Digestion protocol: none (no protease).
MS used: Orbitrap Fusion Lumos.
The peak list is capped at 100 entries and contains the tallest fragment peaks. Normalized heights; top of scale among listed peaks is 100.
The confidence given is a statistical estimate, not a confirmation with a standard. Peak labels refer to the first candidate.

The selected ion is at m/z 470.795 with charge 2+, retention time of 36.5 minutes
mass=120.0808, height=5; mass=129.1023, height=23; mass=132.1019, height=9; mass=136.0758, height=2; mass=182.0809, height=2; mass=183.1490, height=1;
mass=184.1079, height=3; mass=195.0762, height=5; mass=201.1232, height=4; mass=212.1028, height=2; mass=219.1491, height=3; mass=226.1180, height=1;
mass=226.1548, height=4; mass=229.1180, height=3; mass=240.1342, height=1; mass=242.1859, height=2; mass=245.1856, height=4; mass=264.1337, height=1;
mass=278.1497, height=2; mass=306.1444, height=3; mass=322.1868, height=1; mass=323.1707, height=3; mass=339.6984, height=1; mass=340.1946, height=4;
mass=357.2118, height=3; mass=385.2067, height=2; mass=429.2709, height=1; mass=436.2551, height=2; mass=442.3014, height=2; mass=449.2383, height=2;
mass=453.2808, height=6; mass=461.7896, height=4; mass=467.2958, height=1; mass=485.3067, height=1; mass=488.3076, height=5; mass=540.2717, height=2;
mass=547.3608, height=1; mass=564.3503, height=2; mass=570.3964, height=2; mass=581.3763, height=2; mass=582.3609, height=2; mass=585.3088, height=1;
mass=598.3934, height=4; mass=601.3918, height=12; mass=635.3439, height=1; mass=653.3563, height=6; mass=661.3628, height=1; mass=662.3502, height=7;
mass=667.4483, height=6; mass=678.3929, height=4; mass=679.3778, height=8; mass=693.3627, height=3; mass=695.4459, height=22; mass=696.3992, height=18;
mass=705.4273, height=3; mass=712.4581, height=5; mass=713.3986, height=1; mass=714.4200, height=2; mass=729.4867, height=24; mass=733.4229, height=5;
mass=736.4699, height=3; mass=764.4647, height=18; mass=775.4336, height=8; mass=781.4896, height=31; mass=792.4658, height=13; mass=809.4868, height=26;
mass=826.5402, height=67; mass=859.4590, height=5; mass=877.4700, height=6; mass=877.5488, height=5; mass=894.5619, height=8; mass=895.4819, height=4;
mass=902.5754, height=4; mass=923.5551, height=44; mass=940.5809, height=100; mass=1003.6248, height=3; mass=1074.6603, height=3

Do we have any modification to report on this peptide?
No modification to report.

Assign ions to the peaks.
- y1, 132.1019
- y2, 245.1856
- y4, 488.3076
- y5, 601.3918
- y6, 729.4867
- y7, 826.5402
- b2, 212.1028
- b3, 340.1946
- b4, 453.2808
- b5, 581.3763
- b6, 696.3992
- b7, 809.4868
- y6-NH3, 712.4581
- b2-NH3, 195.0762
- b3-H2O, 322.1868
- b3-NH3, 323.1707
- b4-NH3, 436.2551
- b5-NH3, 564.3503
- b6-H2O, 678.3929
- b6-NH3, 679.3778
- b6-H2O++, 339.6984
- b7-NH3, 792.4658
- a2, 184.1079
- a7, 781.4896
- precursor-H2O++, 461.7896
- precursor, 940.5809
- int. IKD, 357.2118
- int. KIKD, 485.3067
- int. PKIKD, 582.3609
- int. PKIKDI, 695.4459

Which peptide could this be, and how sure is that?
NPKIKDIL
Assignment confidence: 0.99

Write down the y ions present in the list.
y1, y2, y4, y5, y6 and y7.

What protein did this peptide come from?
DNA-directed RNA polymerase II subunit RPB1 (POLR2A, P24928), residues 123 to 130.

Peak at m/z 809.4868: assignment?
That's b7 at m/z 809.4868, in other words the first 7 residues (NPKIKDI), charge 1+.